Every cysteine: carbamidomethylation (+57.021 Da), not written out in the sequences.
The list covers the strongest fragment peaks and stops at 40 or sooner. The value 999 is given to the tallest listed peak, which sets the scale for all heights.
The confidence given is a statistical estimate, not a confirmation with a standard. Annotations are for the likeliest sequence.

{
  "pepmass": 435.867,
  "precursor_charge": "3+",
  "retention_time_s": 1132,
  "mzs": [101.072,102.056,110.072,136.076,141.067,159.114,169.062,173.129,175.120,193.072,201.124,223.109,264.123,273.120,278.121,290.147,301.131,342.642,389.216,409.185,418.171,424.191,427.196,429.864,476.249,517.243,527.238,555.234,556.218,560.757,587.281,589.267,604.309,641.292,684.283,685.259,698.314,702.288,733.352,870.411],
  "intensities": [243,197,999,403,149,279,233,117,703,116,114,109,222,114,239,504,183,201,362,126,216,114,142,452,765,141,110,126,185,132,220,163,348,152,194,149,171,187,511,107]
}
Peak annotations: 175.12 = y1 +R, 290.15 = y2 +D, 389.22 = y3 +V, 476.25 = y4 +S, 604.31 = y5 +Q, 733.35 = y6 +E, 870.41 = y7 +H, 517.24 = y8++ +Y, 560.76 = y9++ +S, 589.27 = y10++ +G, 273.12 = b3 +QGS, 702.29 = b6 +YHE, 587.28 = y5-NH3, 427.20 = y7-NH3++, 169.06 = b2-NH3, 418.17 = b4-H2O, 555.23 = b5-H2O, 556.22 = b5-NH3, 278.12 = b5-H2O++, 684.28 = b6-H2O, 685.26 = b6-NH3, 342.64 = b6-H2O++, 101.07 = a1, 429.86 = precursor-H2O+++, 301.13 = YH internal, 102.06 = Imm-E, 110.07 = Imm-H, 136.08 = Imm-Y
Matches:
  QGSYHEQSVDR - 65%
  QGSHYEQSVDR - 30%

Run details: The sample was obtained from Homo sapiens. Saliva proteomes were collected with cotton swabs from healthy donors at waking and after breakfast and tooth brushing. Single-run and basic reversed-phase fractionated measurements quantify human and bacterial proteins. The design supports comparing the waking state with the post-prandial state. Enzymatic digestion was performed using trypsin. These are HCD spectra.